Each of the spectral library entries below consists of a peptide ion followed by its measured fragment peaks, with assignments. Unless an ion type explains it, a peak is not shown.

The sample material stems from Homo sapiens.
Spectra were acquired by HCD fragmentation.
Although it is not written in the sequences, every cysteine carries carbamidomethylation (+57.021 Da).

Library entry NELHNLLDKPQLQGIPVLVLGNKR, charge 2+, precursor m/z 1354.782
110.071 (57) imm. H
175.119 (51) y1
229.119 (14) internal-LD
252.108 (20) internal-HN
357.178 (8) b3
474.276 (18) y4
494.234 (26) b4
587.362 (24) y5
608.280 (39) b5
686.431 (15) y6
704.334 (9) b6-NH3
721.364 (54) b6
799.508 (7) y7
817.415 (8) b7-NH3
834.442 (35) b7
880.546 (9) y16²⁺
932.445 (21) b8-NH3
949.475 (76) b8
995.632 (85) y9
1077.560 (44) b9
1165.722 (22) y11
1233.240 (9) y22²⁺
1346.275 (56) precursor-NH3²⁺
1543.812 (8) b13
1631.987 (100) y15
1760.094 (45) y16
1875.092 (15) y17
P(correct): 0.99

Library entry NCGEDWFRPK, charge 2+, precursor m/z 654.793
120.081 (8) imm. F
129.102 (17) y1-H2O
130.086 (6) y1-NH3
133.043 (10) imm. C(cam)
147.113 (18) y1
159.091 (11) imm. W
218.059 (4) internal-CG
226.154 (6) y2-H2O
244.165 (38) y2
247.086 (19) a2
258.054 (12) b2-NH3
275.081 (60) b2
332.103 (14) b3
347.100 (3) internal-CGE
400.267 (25) y3
461.143 (7) b4
462.128 (4) internal-CGED
517.757 (6) y8²⁺
547.335 (37) y4
576.176 (7) b5
588.769 (6) y9-H2O²⁺
589.264 (8) y9-NH3²⁺
597.772 (30) y9²⁺
646.277 (24) precursor-NH3²⁺
733.414 (50) y5
848.439 (35) y6
977.482 (18) y7
1034.505 (100) y8
1065.424 (14) b8
P(correct): 0.99

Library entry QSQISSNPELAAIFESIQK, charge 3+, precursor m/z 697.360
101.071 (64) a1
120.081 (78) imm. F
129.102 (42) y1-H2O
130.087 (17) y1-NH3
147.113 (40) y1
257.161 (42) y2-H2O
258.145 (23) y2-NH3
275.171 (46) y2
327.130 (40) b3-NH3
329.184 (14) internal-SQI
340.187 (15) internal-PEL
344.156 (42) b3
364.151 (18) internal-FES
388.255 (16) y3
440.214 (15) b4-NH3
457.242 (39) b4
475.287 (43) y4
727.338 (50) b7-H2O
745.352 (62) b7
751.396 (100) y6
864.483 (49) y7
935.517 (56) y8
953.437 (19) b9-H2O
971.442 (18) b9
1006.561 (41) y9
P(correct): 0.90

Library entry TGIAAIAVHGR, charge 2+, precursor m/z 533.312
110.071 (22) imm. H
159.076 (23) b2
175.119 (54) y1
232.139 (9) y2
244.165 (19) a3
254.149 (6) b3-H2O
256.165 (6) internal-IAA
272.159 (43) b3
313.186 (9) internal-GIAA
327.200 (6) internal-AAIA
343.197 (21) b4
352.170 (18) y3-NH3
369.200 (24) y3
386.240 (21) a5
396.225 (9) b5-H2O
397.736 (7) y8²⁺
414.233 (20) b5
468.267 (35) y4
539.303 (96) y5
723.424 (72) y7
794.463 (100) y8
P(correct): 0.99

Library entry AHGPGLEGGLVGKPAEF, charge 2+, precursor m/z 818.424
110.071 (5) imm. H
169.096 (14) internal-PA
181.107 (19) a2
186.123 (20) internal-GK
209.102 (98) b2
266.123 (40) b3
277.117 (15) y2-H2O
295.126 (10) y2
297.190 (7) internal-KPA
298.138 (29) internal-PAE
366.164 (6) y3
420.197 (6) b5
426.236 (6) internal-KPAE
454.227 (9) internal-PGLEG
463.217 (100) y4
505.287 (6) a6
533.281 (18) b6
591.312 (7) y5
635.842 (14) b14²⁺
648.332 (30) y6
662.320 (18) b7
671.362 (9) b15²⁺
685.872 (9) y14²⁺
714.375 (24) y15²⁺
719.344 (5) b8
726.875 (5) b16-H2O²⁺
735.885 (24) b16²⁺
747.402 (11) y7
776.365 (9) b9
782.905 (30) y16²⁺
809.413 (14) precursor-H2O²⁺
861.454 (7) a10
889.449 (30) b10
974.524 (20) y10
988.514 (50) b11
1045.539 (20) b12
1103.569 (19) y11
1155.624 (5) b13-H2O
1173.632 (77) b13
1273.672 (7) y13
1370.723 (32) y14
1427.746 (76) y15
P(correct): 0.99